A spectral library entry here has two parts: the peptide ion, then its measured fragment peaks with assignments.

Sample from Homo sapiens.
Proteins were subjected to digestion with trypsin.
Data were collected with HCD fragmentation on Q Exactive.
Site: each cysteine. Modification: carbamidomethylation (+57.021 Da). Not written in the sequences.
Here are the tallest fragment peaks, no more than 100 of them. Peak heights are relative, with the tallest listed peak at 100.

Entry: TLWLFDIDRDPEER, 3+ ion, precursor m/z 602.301
187.143, 100 = a2; 530.255, 90 = y4; 795.878, 88 = y12²⁺; 159.091, 50 = Imm-W; 702.840, 50 = y11²⁺; 1061.498, 35; 304.160, 33 = y2; 646.300, 30 = y10²⁺; 160.042, 23; 333.088, 22
175.118, 21 = y1; 875.424, 19; 272.174, 19 = internal LW-CO; 163.086, 17; 515.249, 16 = y8²⁺; 762.345, 10; 215.138, 9 = b2; 129.102, 9; 524.117, 8; 207.112, 8
130.064, 7; 1014.470, 7; 583.288, 7; 572.766, 7 = y9²⁺; 130.086, 7; 300.170, 7 = internal LW; 147.112, 7; 899.387, 6 = y7-NH3; 500.243, 6 = internal DIDR; 1417.633, 6
136.075, 6; 776.353, 6; 647.332, 6; 201.065, 5; 401.196, 5 = y6²⁺; 218.149, 5; 187.128, 5; 201.123, 5; 642.656, 5; 475.258, 5
191.081, 5; 255.147, 5; 471.390, 5; 301.163, 5; 360.235, 5; 621.379, 5; 324.135, 5; 330.569, 4; 200.141, 4; 230.953, 4
253.940, 4; 129.308, 3; 158.990, 3; 154.869, 3; 133.086, 3
Estimated probability: 0.99

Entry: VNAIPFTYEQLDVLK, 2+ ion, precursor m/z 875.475
285.155, 100 = b3; 1352.705, 62 = y11; 214.118, 56 = b2; 178.053, 25; 210.025, 24; 994.448, 12; 664.195, 11; 810.852, 9; 1108.582, 9 = y9; 1093.524, 8
370.244, 7 = a4; 353.217, 7; 766.339, 7 = internal PFTYEQ; 844.475, 6 = y7; 715.432, 6 = y6; 879.425, 5; 398.239, 5 = b4; 1007.547, 5 = y8; 217.133, 5 = internal PF-CO; 810.359, 5
677.357, 4 = y11²⁺+i; 1206.602, 4; 1075.508, 3; 787.850, 3; 346.176, 3 = internal PFT; 1334.688, 3 = y11-H2O; 676.856, 3 = y11²⁺; 638.280, 3 = internal PFTYE; 754.316, 2; 245.127, 2 = internal PF
667.847, 2 = y11-H2O²⁺; 787.352, 2; 197.091, 2 = b2-NH3; 512.200, 2; 285.122, 2; 240.133, 2; 786.845, 2; 274.091, 2; 126.055, 2; 136.075, 2 = Imm-Y
243.132, 2; 866.392, 2; 159.091, 2; 801.853, 2; 299.171, 2 = internal NAI; 850.389, 2; 267.144, 2 = b3-H2O; 157.133, 2; 352.231, 2; 861.430, 2
702.460, 2; 359.264, 2 = y3; 544.171, 1; 129.102, 1 = y1-H2O; 535.256, 1; 587.370, 1 = y5; 474.298, 1; 186.088, 1 = internal NA; 543.327, 1; 910.452, 1
186.123, 1 = a2; 487.228, 1; 169.096, 1; 481.243, 1; 257.161, 1 = a3; 160.042, 1; 357.179, 1; 377.619, 1; 147.112, 1 = y1; 260.196, 1 = y2
150.303, 1; 458.701, 1; 144.065, 1; 291.044, 1; 304.226, 1; 324.053, 1; 150.415, 1; 267.548, 1
Estimated probability: 0.99